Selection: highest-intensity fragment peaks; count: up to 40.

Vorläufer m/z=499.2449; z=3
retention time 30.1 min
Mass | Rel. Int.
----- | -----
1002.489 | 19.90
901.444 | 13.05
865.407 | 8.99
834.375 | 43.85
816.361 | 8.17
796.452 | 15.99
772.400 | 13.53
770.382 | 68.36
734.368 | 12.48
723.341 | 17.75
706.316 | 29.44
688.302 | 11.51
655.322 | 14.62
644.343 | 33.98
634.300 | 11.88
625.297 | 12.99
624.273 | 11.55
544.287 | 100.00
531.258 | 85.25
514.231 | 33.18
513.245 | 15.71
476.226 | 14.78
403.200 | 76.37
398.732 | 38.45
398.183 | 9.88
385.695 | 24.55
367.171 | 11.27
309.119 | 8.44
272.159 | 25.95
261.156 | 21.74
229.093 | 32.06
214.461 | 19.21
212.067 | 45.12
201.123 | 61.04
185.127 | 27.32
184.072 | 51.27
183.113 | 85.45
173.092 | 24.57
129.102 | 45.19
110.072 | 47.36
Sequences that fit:
1. EVAGHTEQLQMSR(+10.01): 0.99
Monoisotopic mass: 1494.7124 Da
Share of listed intensity explained: 45%
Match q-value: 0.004
Precursor neutral mass: 1494.713 Da
Matched peaks: 110.072 [immonium H], 185.127 [y1], 201.123 [a2], 272.159 [y2], 367.171 [int AGHT], 403.200 [y3], 476.226 [b5-H2O], 513.245 [y4-H2O], 514.231 [y4-NH3], 531.258 [y4], 625.297 [y11-H2O^2], 644.343 [y5], 706.316 [b7-H2O], 772.400 [y6], 834.375 [b8-H2O], 901.444 [y7], 1002.489 [y8]

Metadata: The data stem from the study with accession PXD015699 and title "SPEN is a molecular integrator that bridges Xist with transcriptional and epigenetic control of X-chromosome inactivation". The sample derives from Mus musculus. The sample: material: nuclear extract; extract: GFP-trap immunoprecipitate. The enzyme used for digestion was trypsin. Note that the data were acquired on Q Exactive HF-X with HCD fragmentation.